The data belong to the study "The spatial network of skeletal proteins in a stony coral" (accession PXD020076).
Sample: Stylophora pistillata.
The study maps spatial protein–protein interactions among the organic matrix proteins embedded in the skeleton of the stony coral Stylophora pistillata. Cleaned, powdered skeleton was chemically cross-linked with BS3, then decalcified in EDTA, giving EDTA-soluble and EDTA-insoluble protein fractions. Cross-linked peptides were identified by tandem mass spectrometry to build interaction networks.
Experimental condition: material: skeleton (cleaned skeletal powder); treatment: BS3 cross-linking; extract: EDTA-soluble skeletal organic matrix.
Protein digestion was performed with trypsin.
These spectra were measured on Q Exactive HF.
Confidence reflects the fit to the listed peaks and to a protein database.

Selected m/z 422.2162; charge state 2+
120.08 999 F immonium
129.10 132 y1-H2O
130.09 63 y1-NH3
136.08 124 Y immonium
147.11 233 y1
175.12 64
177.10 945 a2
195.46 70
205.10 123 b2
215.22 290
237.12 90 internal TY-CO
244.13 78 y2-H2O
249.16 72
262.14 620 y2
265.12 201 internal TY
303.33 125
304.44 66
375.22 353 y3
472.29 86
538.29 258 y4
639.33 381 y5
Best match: GFTYIN(+0.98)K (confidence 0.99)
Elemental formula: C40H58N8O12
Monoisotopic mass: 842.4174 Da
Intensity explained: 86%
Cleavages seen: 5 of 6
Species: Stylophora pistillata
Measured neutral mass: 842.418 Da